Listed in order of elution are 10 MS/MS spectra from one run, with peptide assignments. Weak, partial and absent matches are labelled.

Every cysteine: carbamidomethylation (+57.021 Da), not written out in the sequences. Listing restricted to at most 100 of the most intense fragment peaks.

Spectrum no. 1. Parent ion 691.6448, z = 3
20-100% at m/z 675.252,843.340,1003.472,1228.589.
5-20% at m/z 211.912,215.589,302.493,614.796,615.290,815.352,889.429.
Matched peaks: {"y9": 889.429, "y10": 1003.472, "y12": 1228.589, "y12^2+": 614.796, "b5": 675.252, "b7": 843.340}
Likeliest peptide: RECDNPAPQNGGASCPGRK as its M+2 isotope
Match confidence: toss-up, 60%
Close rivals: something unlisted (toss-up, 40%)

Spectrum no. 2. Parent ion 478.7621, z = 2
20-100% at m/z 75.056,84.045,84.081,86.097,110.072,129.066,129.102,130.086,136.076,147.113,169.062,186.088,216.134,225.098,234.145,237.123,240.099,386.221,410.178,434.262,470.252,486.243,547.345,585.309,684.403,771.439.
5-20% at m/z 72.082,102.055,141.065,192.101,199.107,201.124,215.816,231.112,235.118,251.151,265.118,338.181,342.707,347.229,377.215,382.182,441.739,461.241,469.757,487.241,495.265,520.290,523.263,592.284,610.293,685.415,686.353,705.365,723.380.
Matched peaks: {"y1": 147.113, "y2": 234.145, "y3": 347.229, "y4": 434.262, "y5": 547.345, "y6": 684.403, "y6^2+": 342.707, "y7": 771.439, "y7^2+": 386.221, "b2": 186.088, "b4": 410.178, "b5": 523.263, "b6": 610.293, "b7": 723.380, "y1-18": 129.102, "y1-17": 130.086, "y2-18": 216.134, "y7-18^2+": 377.215, "y8-17^2+": 441.739, "b2-17": 169.062, "b6-18": 592.284, "b7-18": 705.365, "a4": 382.182, "a5": 495.265, "parent-18^2+": 469.757, "parent-17^2+": 470.252, "int(IS)": 201.124, "int(SH)": 225.098, "int(HI)": 251.151, "int(SHI)": 338.181, "immonium Q-17": 84.045, "immonium K-17": 84.081, "immonium L/I": 86.097, "immonium H": 110.072}
Likeliest peptide: GQSHISLSK
Match confidence: near certain, 99%
Modifications: none
Monoisotopic mass: 955.5087 Da
Share of listed intensity explained: 75%
Bond coverage: 7 of 8
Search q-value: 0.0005

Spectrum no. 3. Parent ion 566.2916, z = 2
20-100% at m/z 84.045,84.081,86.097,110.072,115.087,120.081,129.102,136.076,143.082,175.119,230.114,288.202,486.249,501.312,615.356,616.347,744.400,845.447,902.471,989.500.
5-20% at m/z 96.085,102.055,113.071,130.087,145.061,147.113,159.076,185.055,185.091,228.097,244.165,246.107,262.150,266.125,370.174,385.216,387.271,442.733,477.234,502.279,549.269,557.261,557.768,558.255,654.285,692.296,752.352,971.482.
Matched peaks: {"y1": 175.119, "y2": 288.202, "y3": 387.271, "y4": 501.312, "y5": 615.356, "y6": 744.400, "y7": 845.447, "y8": 902.471, "y9": 989.500, "b2": 143.082, "b3": 230.114, "y8-18^2+": 442.733, "y9-18": 971.482, "y9-18^2+": 486.249, "b5-18": 370.174, "a2": 115.087, "int(SG)": 145.061, "int(AS)": 159.076, "int(SGT-18)": 228.097, "int(SGT)": 246.107, "immonium L/I": 86.097}
Likeliest peptide: AASGTQ[Deamidated]NNVLR
Match confidence: very likely, 85%
Close rivals: AASGTQN[Deamidated]NVLR (long shot, 15%)
Modifications: deamidation on Q6
Monoisotopic mass: 1130.5680 Da
Share of listed intensity explained: 63%
Bond coverage: 9 of 10
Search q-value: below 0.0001
Protein match: Complement component C7 (C7, P10643)
Taxon: Homo sapiens

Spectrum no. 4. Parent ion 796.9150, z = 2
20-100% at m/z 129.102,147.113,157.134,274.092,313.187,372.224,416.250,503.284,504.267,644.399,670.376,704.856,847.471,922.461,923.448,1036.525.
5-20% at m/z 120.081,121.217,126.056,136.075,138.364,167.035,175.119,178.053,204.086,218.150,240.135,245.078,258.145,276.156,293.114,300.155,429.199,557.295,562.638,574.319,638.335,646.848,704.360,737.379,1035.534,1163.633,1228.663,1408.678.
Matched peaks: {"y1": 147.113, "y2": 218.150, "y4": 416.250, "y5": 503.284, "y6": 574.319, "y7": 737.379, "y9": 922.461, "y10": 1035.534, "y11": 1163.633, "y12^2+": 646.848, "y13^2+": 704.360, "b3": 300.155, "b4": 429.199, "b5": 557.295, "b6": 670.376, "y1-18": 129.102, "y12-17^2+": 638.335, "a2": 157.134, "immonium Y": 136.075, "y13^2+ isotope": 704.856}
Likeliest peptide: AIN[Deamidated]EKLGQYASPTAK as its M+1 isotope
Match confidence: toss-up, 60%
Close rivals: AIN[Deamidated]EKLGQ[Deamidated]YASPTAK (long shot, 30%)

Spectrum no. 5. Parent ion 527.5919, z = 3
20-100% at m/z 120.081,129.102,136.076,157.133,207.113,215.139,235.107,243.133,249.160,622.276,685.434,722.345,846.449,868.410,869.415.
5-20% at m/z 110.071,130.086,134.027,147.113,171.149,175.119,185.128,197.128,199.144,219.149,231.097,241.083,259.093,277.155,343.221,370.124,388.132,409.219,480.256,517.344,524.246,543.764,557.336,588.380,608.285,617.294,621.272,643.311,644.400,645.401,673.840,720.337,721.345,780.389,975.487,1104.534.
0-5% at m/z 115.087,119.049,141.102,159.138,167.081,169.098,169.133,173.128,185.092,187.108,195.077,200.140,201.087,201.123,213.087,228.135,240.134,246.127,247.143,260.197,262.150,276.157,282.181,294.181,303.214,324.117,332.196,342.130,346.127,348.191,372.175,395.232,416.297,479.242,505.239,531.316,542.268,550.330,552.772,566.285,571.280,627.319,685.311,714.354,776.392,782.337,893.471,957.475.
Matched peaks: nothing assigned
Likeliest peptide: unidentified

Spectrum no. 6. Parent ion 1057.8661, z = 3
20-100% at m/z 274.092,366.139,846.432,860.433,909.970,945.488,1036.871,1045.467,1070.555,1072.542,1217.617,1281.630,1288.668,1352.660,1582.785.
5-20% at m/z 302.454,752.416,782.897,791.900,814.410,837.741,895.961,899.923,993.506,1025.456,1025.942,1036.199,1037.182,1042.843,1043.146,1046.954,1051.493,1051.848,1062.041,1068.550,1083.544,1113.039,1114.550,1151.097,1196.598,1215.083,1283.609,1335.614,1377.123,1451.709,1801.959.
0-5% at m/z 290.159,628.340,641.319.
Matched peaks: {"y12": 1281.630, "y12^2+": 641.319, "y13": 1352.660, "y14": 1451.709, "b10": 1196.598, "b14": 1582.785, "b14^2+": 791.900, "b15^2+": 860.433, "b16^2+": 909.970, "b17^2+": 945.488, "y13-64": 1288.668, "y13-17": 1335.614, "b14-18^2+": 782.897, "parent-64^3+": 1036.199, "parent-17^3+": 1051.848}
Likeliest peptide: FLQEQGHRAEATTLHVAPQGTAM[Oxidation]AVSTFR as its M+1 isotope
Match confidence: toss-up, 60%
Close rivals: something unlisted (toss-up, 40%)

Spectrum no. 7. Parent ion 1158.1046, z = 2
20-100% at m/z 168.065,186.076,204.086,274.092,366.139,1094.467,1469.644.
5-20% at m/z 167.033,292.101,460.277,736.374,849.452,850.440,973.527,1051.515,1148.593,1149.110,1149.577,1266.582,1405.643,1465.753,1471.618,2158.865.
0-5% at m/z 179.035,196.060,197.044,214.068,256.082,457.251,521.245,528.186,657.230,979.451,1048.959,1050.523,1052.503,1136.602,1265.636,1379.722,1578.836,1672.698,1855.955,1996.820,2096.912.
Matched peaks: {"y4": 460.277, "y7": 850.440, "y9": 1050.523, "y11": 1265.636, "y13": 1465.753, "y14": 1578.836, "y19^2+": 1051.515, "b7": 736.374, "b8": 849.452, "b11": 1136.602, "parent-18^2+": 1148.593, "parent-17^2+": 1149.110}
Likeliest peptide: LVNGQSHISLSKAEFQDALEK as its M+1 isotope
Match confidence: very likely, 90%
Modifications: none
Monoisotopic mass: 2313.1965 Da
Share of listed intensity explained: 14%
Bond coverage: 8 of 20
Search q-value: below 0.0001

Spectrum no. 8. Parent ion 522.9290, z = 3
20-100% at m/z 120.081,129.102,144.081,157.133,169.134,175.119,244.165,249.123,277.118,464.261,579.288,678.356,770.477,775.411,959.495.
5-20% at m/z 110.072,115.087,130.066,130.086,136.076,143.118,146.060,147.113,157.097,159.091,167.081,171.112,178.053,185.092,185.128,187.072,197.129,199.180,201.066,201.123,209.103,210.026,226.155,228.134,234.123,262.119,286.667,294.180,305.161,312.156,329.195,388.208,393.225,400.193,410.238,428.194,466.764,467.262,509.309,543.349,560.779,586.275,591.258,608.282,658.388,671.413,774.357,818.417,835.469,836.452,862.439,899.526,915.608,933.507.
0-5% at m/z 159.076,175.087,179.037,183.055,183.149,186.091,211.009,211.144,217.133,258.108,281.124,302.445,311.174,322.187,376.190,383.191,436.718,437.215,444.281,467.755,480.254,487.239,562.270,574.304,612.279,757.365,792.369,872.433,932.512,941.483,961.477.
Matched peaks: {"y1": 175.119, "y2": 322.187, "y3": 393.225, "y4": 464.261, "y5": 579.288, "y6": 678.356, "y7": 775.411, "y7^2+": 388.208, "y8": 862.439, "y9": 959.495, "y9^2+": 480.254, "b4": 608.282, "b6": 792.369, "y2-17": 305.161, "y9-18": 941.483, "b4-17": 591.258, "b6-18": 774.357, "int(DAA)": 258.108, "int(PVD)": 312.156, "int(PVDA)": 383.191, "immonium F": 120.081, "immonium W": 159.091}
Likeliest peptide: W[Dioxidation]KNFPSPVDAAFR
Match confidence: likely, 80%
Close rivals: something unlisted (long shot, 20%)

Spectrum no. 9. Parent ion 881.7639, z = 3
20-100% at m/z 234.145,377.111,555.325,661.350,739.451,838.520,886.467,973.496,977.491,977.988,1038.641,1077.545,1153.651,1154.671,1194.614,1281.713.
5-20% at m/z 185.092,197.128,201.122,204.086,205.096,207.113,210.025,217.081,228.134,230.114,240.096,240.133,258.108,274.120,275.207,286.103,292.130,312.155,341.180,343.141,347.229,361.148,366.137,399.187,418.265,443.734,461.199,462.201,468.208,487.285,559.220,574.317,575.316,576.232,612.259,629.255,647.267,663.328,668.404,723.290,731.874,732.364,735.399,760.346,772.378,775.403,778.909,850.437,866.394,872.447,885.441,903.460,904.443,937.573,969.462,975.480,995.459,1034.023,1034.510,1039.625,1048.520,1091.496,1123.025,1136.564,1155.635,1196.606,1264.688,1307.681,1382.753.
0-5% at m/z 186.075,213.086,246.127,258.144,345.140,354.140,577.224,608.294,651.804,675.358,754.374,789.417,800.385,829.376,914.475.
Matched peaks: {"y10": 1194.614, "y15^2+": 885.441, "y17^2+": 977.491, "y18^2+": 1034.023, "y19^2+": 1077.545, "b2": 217.081, "b3": 377.111, "b5": 577.224, "b5-18": 559.220, "y17^2+ isotope": 977.988}
Likeliest peptide: TDCLSLPSFEN[Deamidated]AIPMGEKKDVYK
Match confidence: very likely, 85%
Close rivals: something unlisted (long shot, 15%)
Modifications: deamidation on N11
Monoisotopic mass: 2642.2608 Da
Share of listed intensity explained: 22%
Bond coverage: 7 of 22
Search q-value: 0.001
Protein match: Complement factor H (CFH, P08603)
Taxon: Homo sapiens

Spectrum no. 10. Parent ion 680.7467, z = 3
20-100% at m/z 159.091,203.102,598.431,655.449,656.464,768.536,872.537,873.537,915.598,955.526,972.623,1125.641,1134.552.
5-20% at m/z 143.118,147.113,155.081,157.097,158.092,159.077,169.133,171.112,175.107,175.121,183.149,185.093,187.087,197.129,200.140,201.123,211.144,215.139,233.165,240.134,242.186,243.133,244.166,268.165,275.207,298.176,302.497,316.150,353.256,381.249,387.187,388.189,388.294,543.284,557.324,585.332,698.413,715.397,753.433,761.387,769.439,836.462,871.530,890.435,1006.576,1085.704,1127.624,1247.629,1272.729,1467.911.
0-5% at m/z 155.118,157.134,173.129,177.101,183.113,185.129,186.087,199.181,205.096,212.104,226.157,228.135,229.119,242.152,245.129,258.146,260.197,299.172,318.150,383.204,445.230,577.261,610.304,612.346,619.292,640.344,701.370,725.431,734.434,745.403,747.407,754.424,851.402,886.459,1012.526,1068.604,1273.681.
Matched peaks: nothing assigned
Likeliest peptide: no confident match

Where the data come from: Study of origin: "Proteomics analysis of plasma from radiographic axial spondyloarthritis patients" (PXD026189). Derived from Homo sapiens. Experimental condition: material: depleted plasma; treatment: adalimumab; clinical group: axial spondyloarthritis, non-responder. Digestion protease: trypsin. MS/MS acquired on Q Exactive HF.